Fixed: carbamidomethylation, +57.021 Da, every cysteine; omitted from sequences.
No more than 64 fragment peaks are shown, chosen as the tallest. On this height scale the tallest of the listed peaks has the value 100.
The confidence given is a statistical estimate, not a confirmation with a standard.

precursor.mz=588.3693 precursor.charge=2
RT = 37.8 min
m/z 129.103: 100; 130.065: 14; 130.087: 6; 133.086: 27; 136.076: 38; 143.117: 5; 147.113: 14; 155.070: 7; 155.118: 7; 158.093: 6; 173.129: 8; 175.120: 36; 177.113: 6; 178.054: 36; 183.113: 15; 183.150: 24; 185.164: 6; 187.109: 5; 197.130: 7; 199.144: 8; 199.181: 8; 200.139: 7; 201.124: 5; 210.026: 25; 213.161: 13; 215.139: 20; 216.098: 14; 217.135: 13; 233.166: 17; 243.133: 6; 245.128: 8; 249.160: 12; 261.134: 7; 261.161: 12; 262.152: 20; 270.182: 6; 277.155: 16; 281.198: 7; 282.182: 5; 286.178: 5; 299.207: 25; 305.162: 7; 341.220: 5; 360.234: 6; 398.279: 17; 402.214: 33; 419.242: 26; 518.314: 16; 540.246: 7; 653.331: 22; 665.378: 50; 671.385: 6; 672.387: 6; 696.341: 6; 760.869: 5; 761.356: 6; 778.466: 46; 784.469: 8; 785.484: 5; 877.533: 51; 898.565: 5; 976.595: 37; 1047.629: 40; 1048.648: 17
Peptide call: KAVVIFVPFR
ID confidence: firm, 99%
PTMs: none; Theoretical neutral mass: 1174.7226 Da; Precursor mass error: +1.2 ppm; Bond coverage: 8 of 9; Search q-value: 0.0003; Protein: Small ribosomal subunit protein eS7 (rps7, Q54I41); Residues: 56-65; Neutral mass: 1174.724 Da; Residues the ladder does not order: P8-F9
Labelled peaks:
175.120 → y_1
419.242 → y_3
518.314 → y_4
665.378 → y_5
778.466 → y_6
877.533 → y_7
976.595 → y_8
1047.629 → y_9
200.139 → b_2
299.207 → b_3
398.279 → b_4
158.093 → y_1-17
305.162 → y_2-17
402.214 → y_3-17
183.113 → b_2-17
281.198 → b_3-18
282.182 → b_3-17
185.164 → int VI-28
197.130 → int VP
199.144 → int VV
213.161 → int VI
217.135 → int PF-28
233.166 → int IF-28
245.128 → int PF
261.161 → int IF
270.182 → int AVV

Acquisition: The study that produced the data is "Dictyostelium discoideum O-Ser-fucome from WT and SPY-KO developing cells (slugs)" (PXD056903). Organism of origin: Dictyostelium discoideum. Experimental condition: strain: AX3; genotype: wild type; treatment: immunoprecipitation with anti-O-Ser-fucose antibody; extract: anti-FOS immunoprecipitate. Digested with trypsin. Run on Q Exactive Plus, fragmented with HCD.